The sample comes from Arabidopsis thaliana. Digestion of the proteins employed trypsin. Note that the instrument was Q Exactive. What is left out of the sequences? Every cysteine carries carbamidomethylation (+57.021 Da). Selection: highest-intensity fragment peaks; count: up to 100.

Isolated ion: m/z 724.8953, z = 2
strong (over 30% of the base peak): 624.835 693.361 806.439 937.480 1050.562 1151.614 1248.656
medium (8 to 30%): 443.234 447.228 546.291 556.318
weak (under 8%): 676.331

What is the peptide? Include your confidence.
SIPTIMIFVNGEK
Estimated confidence: secure, 99%

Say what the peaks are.
- y8, 937.480
- y9, 1050.562
- y6, 693.361
- y11, 1248.656
- y7, 806.439
- y10, 1151.614
- y11²⁺, 624.835
- internal PTIM, 443.234
- y5, 546.291
- internal PTIMI, 556.318
- y6-NH3, 676.331

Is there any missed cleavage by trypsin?
Missed cleavages: none.